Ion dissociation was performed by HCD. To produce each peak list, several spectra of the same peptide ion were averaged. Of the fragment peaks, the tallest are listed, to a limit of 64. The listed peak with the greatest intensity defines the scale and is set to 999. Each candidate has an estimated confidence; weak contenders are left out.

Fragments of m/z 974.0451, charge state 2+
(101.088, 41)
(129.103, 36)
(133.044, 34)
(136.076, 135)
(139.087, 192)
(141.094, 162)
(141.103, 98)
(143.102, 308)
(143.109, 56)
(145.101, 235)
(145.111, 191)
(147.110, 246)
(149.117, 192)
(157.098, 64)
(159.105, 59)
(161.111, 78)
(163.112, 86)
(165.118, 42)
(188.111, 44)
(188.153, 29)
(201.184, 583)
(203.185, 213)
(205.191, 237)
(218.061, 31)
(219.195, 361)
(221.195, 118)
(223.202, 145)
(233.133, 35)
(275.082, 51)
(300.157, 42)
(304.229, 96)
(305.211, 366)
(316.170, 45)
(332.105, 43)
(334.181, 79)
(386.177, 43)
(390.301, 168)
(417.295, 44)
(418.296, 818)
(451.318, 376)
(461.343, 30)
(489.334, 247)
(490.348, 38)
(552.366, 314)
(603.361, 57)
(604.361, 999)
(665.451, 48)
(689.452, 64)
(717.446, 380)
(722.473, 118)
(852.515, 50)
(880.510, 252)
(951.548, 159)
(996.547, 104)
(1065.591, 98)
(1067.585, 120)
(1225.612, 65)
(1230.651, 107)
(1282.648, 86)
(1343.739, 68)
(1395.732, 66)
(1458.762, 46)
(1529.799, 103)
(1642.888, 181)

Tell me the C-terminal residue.
Lysine (K).

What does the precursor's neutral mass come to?
The calculation (m/z − 1.00728) × 2 returns 1946.076 Da.

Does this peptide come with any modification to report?
Yep: an iTRAQ 8-plex tag on the N-terminus, carbamidomethylation on C8 and an iTRAQ 8-plex tag on K12.

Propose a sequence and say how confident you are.
(itraq8)-IADIYANC(cam)GITK(itraq8), 99%

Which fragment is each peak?
immonium C(cam) = 133.044, immonium Y = 136.076, internal C(cam)G = 218.061, internal NC(cam) = 275.082, internal ADI = 300.157, intact tag = 305.211, internal NC(cam)G = 332.105, a1 = 390.301, b1 = 418.296, y1 = 451.318, a2 = 461.343, b2 = 489.334, y2 = 552.366, b3 = 604.361, y3 = 665.451, a4 = 689.452, b4 = 717.446, y4 = 722.473, a5 = 852.515, b5 = 880.510, b6 = 951.548, y6 = 996.547, b7 = 1065.591, y7 = 1067.585, b8 = 1225.612, y8 = 1230.651, b9 = 1282.648, y9 = 1343.739, b10 = 1395.732, y10 = 1458.762, y11 = 1529.799